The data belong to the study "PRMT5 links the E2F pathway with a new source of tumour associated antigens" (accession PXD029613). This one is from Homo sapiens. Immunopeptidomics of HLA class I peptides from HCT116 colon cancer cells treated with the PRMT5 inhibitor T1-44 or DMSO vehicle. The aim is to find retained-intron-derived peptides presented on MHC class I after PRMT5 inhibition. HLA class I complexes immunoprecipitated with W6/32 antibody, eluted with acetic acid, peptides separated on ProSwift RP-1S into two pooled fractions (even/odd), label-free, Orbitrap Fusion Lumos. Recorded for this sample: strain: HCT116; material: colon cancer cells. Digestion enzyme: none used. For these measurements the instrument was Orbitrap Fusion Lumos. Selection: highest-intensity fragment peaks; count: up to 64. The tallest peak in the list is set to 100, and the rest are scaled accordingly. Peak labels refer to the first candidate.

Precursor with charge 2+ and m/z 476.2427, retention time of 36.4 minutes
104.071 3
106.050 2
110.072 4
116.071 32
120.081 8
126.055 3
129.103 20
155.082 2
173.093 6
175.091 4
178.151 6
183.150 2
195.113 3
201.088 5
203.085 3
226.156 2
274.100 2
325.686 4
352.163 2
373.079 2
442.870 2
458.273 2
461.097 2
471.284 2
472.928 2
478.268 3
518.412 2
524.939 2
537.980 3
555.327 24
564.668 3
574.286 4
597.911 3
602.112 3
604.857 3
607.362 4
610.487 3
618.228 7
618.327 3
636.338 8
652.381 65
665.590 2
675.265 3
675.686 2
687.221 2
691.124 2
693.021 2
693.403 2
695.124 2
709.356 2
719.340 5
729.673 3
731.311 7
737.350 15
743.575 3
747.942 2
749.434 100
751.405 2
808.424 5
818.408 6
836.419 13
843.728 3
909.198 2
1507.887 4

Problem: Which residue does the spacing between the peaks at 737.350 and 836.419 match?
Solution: The gap equals 99.069 and corresponds to valine (V), which has a residue mass of 99.068.

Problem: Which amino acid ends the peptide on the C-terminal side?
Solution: Proline (P)

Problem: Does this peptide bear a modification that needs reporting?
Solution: None.

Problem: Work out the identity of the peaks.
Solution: y1 +P = 116.07 | y7 = 751.41 | b2 +AE = 201.09 | b6 = 574.29 | b7 +Y = 737.35 | b8 +V = 836.42 | b7-H2O = 719.34 | b8-H2O = 818.41 | a2 = 173.09 | a7 = 709.36 | a8 = 808.42

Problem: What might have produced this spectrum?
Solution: AEGTKSYVP (95%)

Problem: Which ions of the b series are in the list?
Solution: b2, b6, b7 and b8.

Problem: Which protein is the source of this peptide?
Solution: Kinesin heavy chain isoform 5A (KIF5A, Q12840), residues 270 to 278.

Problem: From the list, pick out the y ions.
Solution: y1 and y7.

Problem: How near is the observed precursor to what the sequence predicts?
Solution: The theoretical value, m/z 476.2427, yields a relative error of -0.1 ppm.